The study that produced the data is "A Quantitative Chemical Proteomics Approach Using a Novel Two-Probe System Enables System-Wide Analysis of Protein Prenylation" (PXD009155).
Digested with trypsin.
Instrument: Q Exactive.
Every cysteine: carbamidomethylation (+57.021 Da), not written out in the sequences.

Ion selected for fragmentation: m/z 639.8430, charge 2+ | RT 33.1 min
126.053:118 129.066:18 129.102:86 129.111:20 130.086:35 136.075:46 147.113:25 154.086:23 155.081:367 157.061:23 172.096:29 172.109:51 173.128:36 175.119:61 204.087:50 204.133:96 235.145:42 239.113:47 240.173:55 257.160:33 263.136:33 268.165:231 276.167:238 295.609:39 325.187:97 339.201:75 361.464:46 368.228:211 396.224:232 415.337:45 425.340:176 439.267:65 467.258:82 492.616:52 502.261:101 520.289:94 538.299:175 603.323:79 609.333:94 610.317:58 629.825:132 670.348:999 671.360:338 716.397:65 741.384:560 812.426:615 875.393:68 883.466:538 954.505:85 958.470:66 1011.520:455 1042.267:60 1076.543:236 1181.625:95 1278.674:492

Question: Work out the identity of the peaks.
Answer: 175.119 is y(1) +R | 276.167 is y(2) +T | 502.261 is y(4) +PE | 670.348 is y(6) +PA | 741.384 is y(7) +A | 812.426 is y(8) +A | 883.466 is y(9) +A | 954.505 is y(10) +A | 1011.520 is y(11) +G | 1181.625 is y(13) +GL | 155.081 is b(2) +PG | 268.165 is b(3) +L | 325.187 is b(4) +G | 396.224 is b(5) +A | 467.258 is b(6) +A | 538.299 is b(7) +A | 609.333 is b(8) +A | 520.289 is b(7)-18 | 240.173 is a(3) | 368.228 is a(5) | 439.267 is a(6) | 1278.674 is precursor | 129.066 is internal GA

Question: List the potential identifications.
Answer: PGLGAAAAPAPETR
Est. probability: 0.99